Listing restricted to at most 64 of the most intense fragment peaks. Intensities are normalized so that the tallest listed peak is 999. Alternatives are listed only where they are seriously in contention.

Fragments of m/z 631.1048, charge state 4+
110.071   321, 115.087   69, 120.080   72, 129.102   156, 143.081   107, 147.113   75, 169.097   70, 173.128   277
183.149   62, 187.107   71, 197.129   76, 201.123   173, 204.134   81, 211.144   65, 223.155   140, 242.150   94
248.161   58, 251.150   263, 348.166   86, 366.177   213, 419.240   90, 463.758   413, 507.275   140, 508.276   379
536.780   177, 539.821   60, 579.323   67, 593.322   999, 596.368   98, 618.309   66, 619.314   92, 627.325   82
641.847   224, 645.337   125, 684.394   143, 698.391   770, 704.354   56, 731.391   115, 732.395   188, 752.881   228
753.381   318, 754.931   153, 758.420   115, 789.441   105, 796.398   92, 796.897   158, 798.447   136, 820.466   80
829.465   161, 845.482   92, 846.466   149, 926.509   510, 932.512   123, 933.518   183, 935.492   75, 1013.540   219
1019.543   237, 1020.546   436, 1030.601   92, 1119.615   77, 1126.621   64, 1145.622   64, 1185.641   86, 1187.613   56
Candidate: HLDPLGRPDALPLLSPALHPYTK - 99%
Modified residues: none
Explained intensity: 62%
Backbone bonds with an ion: 14 of 22
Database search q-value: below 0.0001
Explained peaks:
immonium H: 110.071
y1-H2O: 129.102
y1: 147.113
internal PA: 169.097
internal LS-CO: 173.128
internal PL-CO: 183.149
internal LS: 201.123
internal PL: 211.144
a2: 223.155
y2: 248.161
b2: 251.150
b3-H2O: 348.166
b3: 366.177
internal PALH: 419.240
y8^2: 463.758
y9^2: 507.275
y4: 508.276
b10^2: 536.780
b11^2: 593.322
y5-H2O: 627.325
b12^2: 641.847
y5: 645.337
b13^2: 698.391
b14^2: 754.931
y6: 758.420
b7: 789.441
b15^2: 798.447
y8: 926.509
y9: 1013.540
y10: 1126.621
b11: 1185.641

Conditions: Sample origin: Akkermansia muciniphila ATCC BAA-835. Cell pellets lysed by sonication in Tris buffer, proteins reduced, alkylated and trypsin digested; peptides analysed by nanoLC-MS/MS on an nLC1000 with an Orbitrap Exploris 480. Recorded for this sample: strain: MucT (ATCC BAA-835); material: cells; medium: basal medium; treatment: vehicle control; time: 21 h. The proteins had been digested by trypsin. Spectra from Orbitrap Exploris 480, fragmentation method HCD.